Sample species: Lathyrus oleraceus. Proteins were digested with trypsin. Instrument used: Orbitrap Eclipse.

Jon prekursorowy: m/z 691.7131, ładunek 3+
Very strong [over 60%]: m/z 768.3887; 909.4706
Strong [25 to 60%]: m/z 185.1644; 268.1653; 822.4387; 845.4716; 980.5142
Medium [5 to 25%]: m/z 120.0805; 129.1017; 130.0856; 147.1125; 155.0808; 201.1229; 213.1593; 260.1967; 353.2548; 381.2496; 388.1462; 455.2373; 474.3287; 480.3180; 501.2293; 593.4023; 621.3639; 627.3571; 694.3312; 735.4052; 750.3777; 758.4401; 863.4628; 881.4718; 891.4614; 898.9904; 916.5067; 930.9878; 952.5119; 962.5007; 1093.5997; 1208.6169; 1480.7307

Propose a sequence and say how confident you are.
VLPGLIGGSADLASSNM(ox)TLLK
Conf.: 85%
Alternatives: VLPGLLGGSADLASSNM(ox)TLLK - 15%
Leucine and isoleucine cannot be told apart here.

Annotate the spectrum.
y8+ 909.47, y9+ 980.51, y7+ 822.44, a2+ 185.16, internal LPG 268.17, y8-CH4SO+ 845.47, internal LPGL 381.25, y6+ 735.41, y9-CH4SO+ 916.51, y19++ 930.99, y10+ 1093.60, y1+ 147.11, y2+ 260.20, y7-CH4SO+ 758.44, b5+ 480.32, internal PG 155.08, y4+ 474.33, b2+ 213.16, y9-H2O+ 962.50, b6+ 593.40, y15+ 1480.73, y1-NH3+ 130.09, y5+ 621.36, y8++ 455.24, y19-CH4SO++ 898.99, y11+ 1208.62, y1-H2O+ 129.10, y8-H2O+ 891.46

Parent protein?
transketolase (KIW84_066448, A0A9D4WI64, Pisum sativum), residues 442 to 462; the same sequence is also encoded elsewhere (other genes: 1).

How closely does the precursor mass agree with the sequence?
Calculated m/z 691.7135 implies an error of -0.6 ppm.

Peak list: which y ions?
y1, y2, y4, y5, y6, y7, y8, y9, y10, y11, y15 and y19.

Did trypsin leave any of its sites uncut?
No site was missed.